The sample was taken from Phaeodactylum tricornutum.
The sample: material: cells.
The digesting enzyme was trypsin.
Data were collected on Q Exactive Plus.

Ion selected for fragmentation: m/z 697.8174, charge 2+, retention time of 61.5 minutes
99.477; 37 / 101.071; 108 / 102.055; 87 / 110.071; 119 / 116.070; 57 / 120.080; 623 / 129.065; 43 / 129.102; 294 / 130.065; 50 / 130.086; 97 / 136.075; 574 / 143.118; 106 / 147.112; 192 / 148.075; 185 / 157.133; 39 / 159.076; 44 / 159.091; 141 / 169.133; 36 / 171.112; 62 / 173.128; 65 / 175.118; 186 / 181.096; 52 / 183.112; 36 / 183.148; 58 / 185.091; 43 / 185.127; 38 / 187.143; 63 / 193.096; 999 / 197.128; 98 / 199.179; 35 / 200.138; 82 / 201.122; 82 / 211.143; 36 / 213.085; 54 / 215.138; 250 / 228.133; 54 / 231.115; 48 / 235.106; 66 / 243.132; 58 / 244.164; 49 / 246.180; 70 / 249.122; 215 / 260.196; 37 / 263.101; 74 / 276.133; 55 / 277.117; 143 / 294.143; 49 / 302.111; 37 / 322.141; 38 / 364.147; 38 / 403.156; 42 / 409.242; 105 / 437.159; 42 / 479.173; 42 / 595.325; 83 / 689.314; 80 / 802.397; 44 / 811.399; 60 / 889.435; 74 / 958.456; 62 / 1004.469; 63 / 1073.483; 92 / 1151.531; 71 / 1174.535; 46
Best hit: (cam)-YTDFTDWYVK, probability 90%
PTMs: carbamidomethylation on the N-terminus
Formula: C67H87N13O20
Intensity explained: 59%
Bond coverage: 8 of 9
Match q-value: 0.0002
Taxon: Phaeodactylum tricornutum
Residues whose order the peaks leave open: T5-D6
What each peak is:
120.080,immonium F
129.102,y1-H2O
130.086,y1-NH3
136.075,immonium Y
147.112,y1
159.091,immonium W
193.096,a1
235.106,int(DF-CO)
246.180,y2
249.122,int(FT)
263.101,int(DF)
294.143,a2
302.111,int(DW)
322.141,b2
364.147,int(TDF)
403.156,int(TDW)
409.242,y3
437.159,b3
479.173,int(DFTD)
595.325,y4
689.314,precursor-NH3++
811.399,y6
958.456,y7
1073.483,y8
1174.535,y9